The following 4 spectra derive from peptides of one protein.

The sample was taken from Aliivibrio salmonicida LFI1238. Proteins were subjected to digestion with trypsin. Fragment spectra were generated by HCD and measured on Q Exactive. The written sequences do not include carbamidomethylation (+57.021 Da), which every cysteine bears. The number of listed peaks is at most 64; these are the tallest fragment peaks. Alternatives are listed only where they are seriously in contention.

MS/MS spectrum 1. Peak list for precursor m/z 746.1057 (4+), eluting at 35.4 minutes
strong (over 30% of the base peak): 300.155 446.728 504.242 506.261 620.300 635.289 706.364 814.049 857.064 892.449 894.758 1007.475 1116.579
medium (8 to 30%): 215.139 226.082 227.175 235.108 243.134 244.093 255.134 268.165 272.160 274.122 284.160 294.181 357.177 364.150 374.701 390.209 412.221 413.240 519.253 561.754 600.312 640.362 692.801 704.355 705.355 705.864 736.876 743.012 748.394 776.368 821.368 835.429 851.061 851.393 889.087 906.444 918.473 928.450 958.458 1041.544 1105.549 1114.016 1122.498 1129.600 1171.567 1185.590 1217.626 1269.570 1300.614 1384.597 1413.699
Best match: DALLENVTVRNDGSIDFDDGSKTENTR 99%
Peak annotations: 215.14 [internal-LE-CO], 226.08 [internal-EN-H2O], 227.18 [internal-LL], 243.13 [internal-LE], 244.09 [internal-EN], 272.16 [a3+], 300.16 [b3+], 357.18 [internal-LEN], 374.70 [y6++], 390.21 [y3+], 413.24 [b4+], 446.73 [y8++], 504.24 [y9++], 519.25 [y4+], 561.75 [y10++], 620.30 [y5+], 635.29 [y11++], 692.80 [y12++], 743.01 [y20+++], 748.39 [y6+], 814.05 [y22+++], 821.37 [y15++], 835.43 [y7+], 857.06 [y23+++], 892.45 [y8+], 894.76 [y24+++], 1007.48 [y9+], 1114.02 [y20++], 1122.50 [y10+], 1269.57 [y11+], 1384.60 [y12+]

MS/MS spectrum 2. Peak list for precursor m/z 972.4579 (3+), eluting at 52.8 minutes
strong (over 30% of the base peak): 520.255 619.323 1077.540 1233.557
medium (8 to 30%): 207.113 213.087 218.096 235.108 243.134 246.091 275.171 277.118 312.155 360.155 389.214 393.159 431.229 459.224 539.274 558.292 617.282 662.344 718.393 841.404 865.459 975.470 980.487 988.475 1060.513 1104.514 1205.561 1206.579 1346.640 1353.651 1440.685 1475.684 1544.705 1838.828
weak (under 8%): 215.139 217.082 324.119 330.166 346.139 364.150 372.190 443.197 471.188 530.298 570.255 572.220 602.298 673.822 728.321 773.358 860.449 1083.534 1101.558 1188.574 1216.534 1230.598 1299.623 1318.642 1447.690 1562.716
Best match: NMFIRPTDEELESFEPDFVVMNGAK 99%
Peak annotations: 207.11 [internal-SF-CO], 213.09 [internal-PD], 215.14 [internal-EL-CO], 217.08 [internal-TD], 218.10 [a2+], 235.11 [internal-SF], 243.13 [internal-EL], 246.09 [b2+], 275.17 [y3+], 277.12 [internal-FE], 312.16 [internal-LES-H2O], 330.17 [internal-LES], 346.14 [internal-ESF-H2O], 360.16 [internal-PDF], 364.15 [internal-ESF], 372.19 [y4-NH3+], 389.21 [y4+], 393.16 [b3+], 459.22 [internal-PDFV], 520.26 [y5+], 539.27 [y10++], 558.29 [internal-PDFVV], 572.22 [internal-PTDEE], 602.30 [y6-NH3+], 617.28 [b10++], 619.32 [y6+], 662.34 [b5+], 673.82 [b11++], 718.39 [y7+], 860.45 [b7+], 865.46 [y8+], 975.47 [b8+], 980.49 [y9+], 1060.51 [y10-NH3+], 1077.54 [y10+], 1104.51 [b9+], 1188.57 [y11-H2O+], 1205.56 [y21++], 1206.58 [y11+], 1216.53 [b10-NH3+], 1233.56 [b10+], 1318.64 [a11+], 1346.64 [b11+], 1353.65 [y12+], 1440.69 [y13+], 1447.69 [a12+], 1475.68 [b12+], 1544.71 [b13-H2O+], 1562.72 [b13+], 1838.83 [b15+]

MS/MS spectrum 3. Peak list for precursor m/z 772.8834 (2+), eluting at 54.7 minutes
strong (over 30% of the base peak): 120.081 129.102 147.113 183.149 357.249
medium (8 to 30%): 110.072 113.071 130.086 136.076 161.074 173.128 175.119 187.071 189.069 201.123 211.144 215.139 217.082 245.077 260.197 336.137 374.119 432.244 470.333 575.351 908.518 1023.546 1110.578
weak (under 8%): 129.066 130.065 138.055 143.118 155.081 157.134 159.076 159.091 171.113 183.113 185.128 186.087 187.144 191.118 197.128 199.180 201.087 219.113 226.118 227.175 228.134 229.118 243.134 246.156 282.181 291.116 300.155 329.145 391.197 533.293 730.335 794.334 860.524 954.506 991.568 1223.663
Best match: GMFAM(ox)MNYLLPLK 85%; else GMFAMM(ox)NYLLPLK 5%
Peak annotations for the first candidate: 120.08 [imm. F], 129.10 [y1-H2O+], 130.09 [y1-NH3+], 136.08 [imm. Y], 147.11 [y1+], 161.07 [a2+], 189.07 [b2+], 260.20 [y2+], 336.14 [b3+], 357.25 [y3+], 391.20 [internal-NYL], 470.33 [y4+], 860.52 [y7+], 991.57 [y8+]

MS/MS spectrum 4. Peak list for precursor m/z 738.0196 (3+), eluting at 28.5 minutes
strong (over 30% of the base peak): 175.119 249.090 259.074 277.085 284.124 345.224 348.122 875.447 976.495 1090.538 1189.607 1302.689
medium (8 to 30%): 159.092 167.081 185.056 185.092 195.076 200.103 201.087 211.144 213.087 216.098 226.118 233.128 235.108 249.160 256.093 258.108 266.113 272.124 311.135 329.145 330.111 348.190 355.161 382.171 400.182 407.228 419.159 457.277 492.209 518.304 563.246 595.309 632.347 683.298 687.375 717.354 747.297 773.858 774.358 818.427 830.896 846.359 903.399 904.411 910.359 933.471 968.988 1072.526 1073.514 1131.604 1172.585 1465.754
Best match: M(ox)EAAGAEAYIVNTGWNGTGKR 99%
Peak annotations: 159.09 [imm. W], 175.12 [y1+], 200.10 [internal-AAG], 201.09 [internal-EA], 213.09 [b2-CH4SO+], 216.10 [internal-NT], 235.11 [internal-AY], 249.09 [a2+], 258.11 [internal-GAE], 259.07 [b2-H2O+], 272.12 [internal-EAA], 277.09 [b2+], 284.12 [b3-CH4SO+], 329.15 [internal-EAAG], 330.11 [b3-H2O+], 348.12 [b3+], 348.19 [internal-AYI], 355.16 [b4-CH4SO+], 419.16 [b4+], 518.30 [y5+], 595.31 [y11++], 632.35 [y6+], 683.30 [b8-CH4SO+], 747.30 [b8+], 818.43 [y7+], 846.36 [b9-CH4SO+], 875.45 [y8+], 910.36 [b9+], 976.50 [y9+], 1072.53 [y10-H2O+], 1073.51 [y10-NH3+], 1090.54 [y10+], 1172.59 [y11-NH3+], 1189.61 [y11+], 1302.69 [y12+], 1465.75 [y13+]

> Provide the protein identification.
Phosphoenolpyruvate carboxykinase (ATP) (pckA, B6EGP7).

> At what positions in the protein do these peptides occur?
NMFIRPTDEELESFEPDFVVMNGAK (150-174), GMFAMMNYLLPLK (214-226), DALLENVTVRNDGSIDFDDGSKTENTR (307-333), MEAAGAEAYIVNTGWNGTGKR (429-449).

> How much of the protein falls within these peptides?
16% coverage, from 86 of 541 residues.